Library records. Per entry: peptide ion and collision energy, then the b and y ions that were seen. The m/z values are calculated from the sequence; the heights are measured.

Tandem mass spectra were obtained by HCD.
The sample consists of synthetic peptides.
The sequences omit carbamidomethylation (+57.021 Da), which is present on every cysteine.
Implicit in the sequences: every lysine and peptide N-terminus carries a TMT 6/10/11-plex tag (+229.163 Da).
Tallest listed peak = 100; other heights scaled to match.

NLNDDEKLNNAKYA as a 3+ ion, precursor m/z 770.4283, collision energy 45
mz 344.2131 intensity 100 (b1)
mz 457.2972 intensity 27 (b2)
mz 571.3401 intensity 18 (b3)
mz 610.3762 intensity 23 (y3)
mz 644.3509 intensity 9 (b7^2)
mz 681.4133 intensity 14 (y4)
mz 686.3671 intensity 39 (b4)
mz 700.8929 intensity 5 (b8^2)
mz 795.4562 intensity 13 (y5)
mz 801.3940 intensity 54 (b5)
mz 814.9359 intensity 6 (b10^2)
mz 850.4544 intensity 7 (b11^2)
mz 909.4991 intensity 7 (y6)
mz 930.4366 intensity 21 (b6)
mz 1022.5832 intensity 8 (y7)

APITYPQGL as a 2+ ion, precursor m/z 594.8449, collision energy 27
mz 132.1019 intensity 1 (y1)
mz 189.1234 intensity 4 (y2)
mz 301.2073 intensity 4 (b1)
mz 317.1819 intensity 2 (y3)
mz 414.2347 intensity 64 (y4)
mz 511.3441 intensity 8 (b3)
mz 577.2980 intensity 5 (y5)
mz 612.3918 intensity 29 (b4)
mz 775.4551 intensity 100 (b5)
mz 1000.5665 intensity 4 (b7)
mz 1057.5880 intensity 2 (b8)

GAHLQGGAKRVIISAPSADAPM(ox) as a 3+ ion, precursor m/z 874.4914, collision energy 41
mz 166.0532 intensity 34 (y1)
mz 263.1060 intensity 100 (y2)
mz 287.1917 intensity 5 (b1)
mz 334.1431 intensity 4 (y3)
mz 358.2288 intensity 11 (b2)
mz 368.7188 intensity 1 (b5^2)
mz 495.2877 intensity 19 (b3)
mz 608.3718 intensity 7 (b4)
mz 639.8878 intensity 2 (b9^2)
mz 717.9384 intensity 5 (b10^2)
mz 736.4304 intensity 6 (b5)
mz 767.4725 intensity 6 (b11^2)
mz 793.4518 intensity 2 (b6)
mz 824.0146 intensity 7 (b12^2)
mz 880.5566 intensity 4 (b13^2)
mz 921.5104 intensity 1 (b8)
mz 924.0726 intensity 8 (b14^2)
mz 959.5912 intensity 4 (b15^2)
mz 1144.6656 intensity 13 (b19^2)